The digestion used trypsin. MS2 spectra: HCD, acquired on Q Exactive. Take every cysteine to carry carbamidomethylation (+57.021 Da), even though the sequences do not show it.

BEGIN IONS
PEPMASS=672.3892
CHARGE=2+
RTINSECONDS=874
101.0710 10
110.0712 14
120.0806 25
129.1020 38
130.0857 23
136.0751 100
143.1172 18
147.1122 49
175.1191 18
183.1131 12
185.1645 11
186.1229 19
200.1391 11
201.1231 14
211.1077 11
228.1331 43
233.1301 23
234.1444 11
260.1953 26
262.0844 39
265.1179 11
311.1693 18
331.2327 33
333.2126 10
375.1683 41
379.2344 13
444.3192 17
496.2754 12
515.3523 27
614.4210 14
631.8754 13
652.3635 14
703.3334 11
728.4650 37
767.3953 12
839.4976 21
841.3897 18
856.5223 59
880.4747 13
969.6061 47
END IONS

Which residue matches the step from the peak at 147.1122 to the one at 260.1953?
gap=113.0831; residue=leucine or isoleucine (L/I); residue mass=113.0841

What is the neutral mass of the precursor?
Subtract 1.00728 from the m/z and multiply the result by 2: 1342.764 Da.

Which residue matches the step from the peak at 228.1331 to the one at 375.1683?
gap=147.0352; residue=methionine (M) with oxidation; residue mass=147.0354

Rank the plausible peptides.
INM[Oxidation]IQNVALALK
ID confidence: secure, 99%
Lower-ranked matches: none

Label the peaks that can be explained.
imm Q (101.0710); y1-18 (129.1020); y1-17 (130.0857); y1 (147.1122); a2 (200.1391); b2-17 (211.1077); b2 (228.1331); y2 (260.1953); int NM[Oxidation] (262.0844); b3-64 (311.1693); y3 (331.2327); b3 (375.1683); y4 (444.3192); y5 (515.3523); y6 (614.4210); y7 (728.4650); y8-17 (839.4976); y8 (856.5223); y9 (969.6061)

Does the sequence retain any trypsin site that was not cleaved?
There are none.